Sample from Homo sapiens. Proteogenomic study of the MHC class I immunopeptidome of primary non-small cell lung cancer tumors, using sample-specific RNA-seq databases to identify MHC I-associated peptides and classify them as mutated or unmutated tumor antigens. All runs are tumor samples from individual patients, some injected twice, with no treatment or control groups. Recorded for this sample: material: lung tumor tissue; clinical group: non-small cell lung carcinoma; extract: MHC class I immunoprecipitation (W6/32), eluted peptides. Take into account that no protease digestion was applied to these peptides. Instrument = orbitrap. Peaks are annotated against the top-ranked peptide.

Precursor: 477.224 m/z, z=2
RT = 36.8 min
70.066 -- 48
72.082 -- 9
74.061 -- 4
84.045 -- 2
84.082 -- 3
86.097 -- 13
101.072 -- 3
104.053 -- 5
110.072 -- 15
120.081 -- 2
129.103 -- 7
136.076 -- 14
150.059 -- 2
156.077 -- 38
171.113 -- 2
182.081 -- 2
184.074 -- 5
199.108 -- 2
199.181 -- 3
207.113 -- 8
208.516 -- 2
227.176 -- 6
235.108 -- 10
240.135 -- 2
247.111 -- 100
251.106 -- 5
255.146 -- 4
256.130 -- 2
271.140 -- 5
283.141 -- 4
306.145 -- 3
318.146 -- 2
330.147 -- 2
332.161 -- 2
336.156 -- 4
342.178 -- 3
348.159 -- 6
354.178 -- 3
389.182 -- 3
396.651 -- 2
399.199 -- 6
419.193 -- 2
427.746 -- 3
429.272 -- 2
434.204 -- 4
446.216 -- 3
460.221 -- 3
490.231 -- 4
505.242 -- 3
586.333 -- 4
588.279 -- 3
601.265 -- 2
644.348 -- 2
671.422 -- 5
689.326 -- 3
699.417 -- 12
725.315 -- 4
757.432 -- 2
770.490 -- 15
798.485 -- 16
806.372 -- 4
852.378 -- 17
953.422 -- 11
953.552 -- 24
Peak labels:
150.059	y1 +M
247.111	y2 +P
348.159	y3 +T
235.108	b2 +YA
306.145	b3 +A
434.204	b4 +Q
505.242	b5 +A
330.147	y3-H2O
588.279	b6-H2O
689.326	b7-H2O
207.113	a2
171.113	int. TP-CO
199.108	int. TP
271.140	int. AAQ
342.178	int. AAQA
70.066	imm P
74.061	imm T
84.045	imm Q-NH3
101.072	imm Q
104.053	imm M
136.076	imm Y
Peptide: YAAQATTPM 99%
Modifications: none
Elemental formula: C41H64N10O14S
Calculated mass: 952.4324 Da
Intensity explained: 46%
Bond coverage: 7 of 8
Protein: RNA-binding protein 14 (RBM14, Q96PK6)
Protein's organism: Homo sapiens
Neutral mass: 952.433 Da